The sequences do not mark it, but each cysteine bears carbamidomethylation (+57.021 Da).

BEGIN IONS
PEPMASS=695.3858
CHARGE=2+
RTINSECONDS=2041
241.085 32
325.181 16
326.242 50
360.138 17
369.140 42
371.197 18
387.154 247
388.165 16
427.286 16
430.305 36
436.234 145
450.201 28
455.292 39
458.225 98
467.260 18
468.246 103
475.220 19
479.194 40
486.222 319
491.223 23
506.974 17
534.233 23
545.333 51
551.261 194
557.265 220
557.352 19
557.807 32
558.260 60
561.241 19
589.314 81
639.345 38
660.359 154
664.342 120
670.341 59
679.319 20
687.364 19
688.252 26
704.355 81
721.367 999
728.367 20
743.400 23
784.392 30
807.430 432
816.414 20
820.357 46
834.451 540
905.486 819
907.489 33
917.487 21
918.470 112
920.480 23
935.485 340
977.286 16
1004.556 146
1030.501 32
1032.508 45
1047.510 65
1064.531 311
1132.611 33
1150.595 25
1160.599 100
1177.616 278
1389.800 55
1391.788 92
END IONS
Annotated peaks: {"430.31": "y4+", "545.33": "y5+", "660.36": "y6+", "807.43": "y7+", "935.49": "y8+", "468.25": "y8++", "1064.53": "y9+", "1177.62": "y10+", "589.31": "y10++", "326.24": "b3+", "455.29": "b4+", "917.49": "y8-H2O+", "918.47": "y8-NH3+", "1047.51": "y9-NH3+", "1160.60": "y10-NH3+", "371.20": "internal-LEQ"}
Candidate: LVLEQFDDALVK (0.99)
Modifications: none
Mass error: +1.4 ppm
Matched intensity: 30%
Bond coverage: 7 of 11
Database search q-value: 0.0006
Neutral mass: 1388.757 Da

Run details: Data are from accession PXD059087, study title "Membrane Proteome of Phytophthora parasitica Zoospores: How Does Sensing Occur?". Organism of origin: Phytophthora nicotianae. Experimental condition: material: zoospore flagella membrane fraction; time: zoospore stage; medium: V8 liquid medium, then 2% water agar for 7 days, zoospores released in water; extract: membrane-enriched (Mem-PER), SDS-PAGE gel band in-gel tryptic digest. Proteolytic enzyme: trypsin. Analysis was carried out on timsTOF Pro.